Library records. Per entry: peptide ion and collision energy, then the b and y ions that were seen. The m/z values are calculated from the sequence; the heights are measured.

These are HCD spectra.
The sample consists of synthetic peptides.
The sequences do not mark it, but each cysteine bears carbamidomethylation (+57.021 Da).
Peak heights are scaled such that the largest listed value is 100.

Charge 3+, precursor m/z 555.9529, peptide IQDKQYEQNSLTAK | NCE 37
1309.675 3 y11
1181.580 24 y10
1147.538 7 b9
1053.521 77 y9
905.436 10 b7
890.458 54 y8
776.884 8 y13(2+)
776.394 13 b6
761.415 53 y7
760.373 14 b13(2+)
712.854 21 y12(2+)
655.341 18 y11(2+)
633.357 66 y6
613.330 28 b5
574.273 2 b9(2+)
519.314 48 y5
517.251 2 b8(2+)
485.272 8 b4
432.282 30 y4
357.177 11 b3
319.198 100 y3
242.150 36 b2
218.150 69 y2
147.113 60 y1

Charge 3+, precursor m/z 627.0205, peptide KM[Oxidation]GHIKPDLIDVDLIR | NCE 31
1296.752 5 y11
1168.657 41 y10
1071.604 13 y9
1036.561 2 b9
956.578 25 y8
923.477 2 b8
875.980 7 y15(2+)
843.493 41 y7
802.462 7 y14(2+)
796.429 4 b14(2+)
773.951 4 y13(2+)
739.887 6 b13(2+)
730.409 100 y6
711.397 18 b6
682.374 4 b12(2+)
648.880 8 y11(2+)
632.840 7 b11(2+)
615.382 42 y5
584.832 20 y10(2+)
583.302 28 b5
575.326 9 b10(2+)
518.784 20 b9(2+)
516.314 24 y4
470.218 9 b4
462.242 15 b8(2+)
404.729 2 b7(2+)
401.287 31 y3
356.202 8 b6(2+)
288.203 4 y2
276.138 2 b2
175.119 21 y1

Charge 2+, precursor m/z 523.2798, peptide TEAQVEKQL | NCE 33
944.505 2 y8
914.458 6 b8
815.462 30 y7
744.425 8 y6
658.304 4 b6
616.366 22 y5
529.262 8 b5
517.298 18 y4
430.193 11 b4
408.235 1 y7(2+)
388.255 28 y3
372.716 1 y6(2+)
302.135 21 b3
260.160 13 y2
231.098 100 b2
132.102 10 y1

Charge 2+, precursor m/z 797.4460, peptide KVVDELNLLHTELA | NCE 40
1024.604 43 b9
911.520 50 b8
798.436 43 b7
683.372 14 y6
631.859 7 b11(2+)
581.335 14 b10(2+)
570.288 100 y5
442.266 36 b4
327.239 43 b3
228.171 57 b2
203.139 50 y2

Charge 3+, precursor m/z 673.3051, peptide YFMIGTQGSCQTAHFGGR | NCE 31
1305.575 4 y12
1177.517 24 y11
1120.495 8 y10
1033.463 10 y9
927.922 1 y17(2+)
873.433 10 y8
854.388 25 y16(2+)
788.868 30 y15(2+)
745.374 20 y7
732.326 72 y14(2+)
703.815 15 y13(2+)
653.291 14 y12(2+)
644.326 18 y6
589.262 27 y11(2+)
573.289 32 y5
560.751 6 y10(2+)
517.235 6 y9(2+)
442.180 25 b3
436.230 29 y4
311.139 100 b2
289.162 28 y3
232.140 3 y2
175.119 6 y1

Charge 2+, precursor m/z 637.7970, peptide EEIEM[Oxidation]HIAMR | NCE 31
1016.502 21 y8
903.418 37 y7
774.375 39 y6
627.340 67 y5
508.754 49 y8(2+)
490.281 62 y4
452.212 19 y7(2+)
387.691 16 y6(2+)
377.197 100 y3
306.159 23 y2
259.092 97 b2
175.119 37 y1

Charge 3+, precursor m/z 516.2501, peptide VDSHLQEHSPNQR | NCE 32
995.465 13 y8
867.407 10 y7
809.379 16 b7
738.364 23 y6
724.337 68 y12(2+)
666.824 44 y11(2+)
623.308 20 y10(2+)
601.305 49 y5
554.778 36 y9(2+)
552.278 8 b5
517.239 11 b9(2+)
514.273 100 y4
498.236 6 y8(2+)
473.723 18 b8(2+)
369.686 9 y6(2+)
257.640 12 y4(2+)
215.103 16 b2
175.119 10 y1